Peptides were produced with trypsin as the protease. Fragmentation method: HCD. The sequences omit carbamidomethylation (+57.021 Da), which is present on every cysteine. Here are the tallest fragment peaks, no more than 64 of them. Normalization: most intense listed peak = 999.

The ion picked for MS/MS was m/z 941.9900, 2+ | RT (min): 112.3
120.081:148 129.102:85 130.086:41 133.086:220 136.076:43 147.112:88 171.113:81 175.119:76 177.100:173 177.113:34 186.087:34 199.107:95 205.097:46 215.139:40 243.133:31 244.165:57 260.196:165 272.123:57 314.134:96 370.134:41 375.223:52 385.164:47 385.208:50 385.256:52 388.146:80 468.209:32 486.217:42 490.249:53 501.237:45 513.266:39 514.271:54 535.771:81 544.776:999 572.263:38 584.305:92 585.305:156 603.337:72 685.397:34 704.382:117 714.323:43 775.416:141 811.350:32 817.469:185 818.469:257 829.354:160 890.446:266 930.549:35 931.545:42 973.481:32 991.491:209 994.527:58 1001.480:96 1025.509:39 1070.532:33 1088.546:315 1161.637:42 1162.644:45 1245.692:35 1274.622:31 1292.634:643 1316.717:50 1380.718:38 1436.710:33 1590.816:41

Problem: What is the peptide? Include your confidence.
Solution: SVYIKGFPTDATLDDIK (99%)

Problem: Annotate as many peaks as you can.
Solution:
y10++	544.776
y12	1292.634
y10	1088.546
y8	890.446
y9	991.491
internal-GF-CO	177.100
y2	260.196
Imm-F	120.081
y7	775.416
y6	704.382
internal-PTD	314.134
internal-PT	199.107
y1	147.112
y1-H2O	129.102
y10-H2O++	535.771
internal-PT-CO	171.113
y5	603.337
y4	490.249
y3	375.223
internal-GF	205.097
Imm-Y	136.076
internal-PTDAT	486.217
y1-NH3	130.086
internal-TL	215.139
y10-H2O	1070.532
y9-H2O	973.481
y12-H2O	1274.622

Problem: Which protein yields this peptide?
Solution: Lupus La protein (SSB, P05455), residues 112 to 128.